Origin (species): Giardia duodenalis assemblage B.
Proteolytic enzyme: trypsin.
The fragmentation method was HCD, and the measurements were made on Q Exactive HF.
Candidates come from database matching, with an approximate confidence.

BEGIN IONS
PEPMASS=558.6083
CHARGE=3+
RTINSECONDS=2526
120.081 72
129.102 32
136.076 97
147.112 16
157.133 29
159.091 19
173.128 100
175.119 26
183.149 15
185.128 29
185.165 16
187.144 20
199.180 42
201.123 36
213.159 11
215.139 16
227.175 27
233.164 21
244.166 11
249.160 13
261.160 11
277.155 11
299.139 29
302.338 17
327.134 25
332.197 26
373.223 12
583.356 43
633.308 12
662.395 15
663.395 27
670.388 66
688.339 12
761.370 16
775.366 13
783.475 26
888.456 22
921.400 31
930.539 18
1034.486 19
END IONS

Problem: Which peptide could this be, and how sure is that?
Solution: SIYYLLC[+57.0215]QSSFHR
Probability correct: 0.99

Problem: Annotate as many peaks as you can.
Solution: 175.119 = y1 +R, 633.308 = y5, 761.370 = y6 +Q, 921.400 = y7 +C[+57.0215], 1034.486 = y8 +L, 201.123 = b2 +SI, 173.128 = a2, 120.081 = immonium F, 136.076 = immonium Y

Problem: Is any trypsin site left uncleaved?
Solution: None.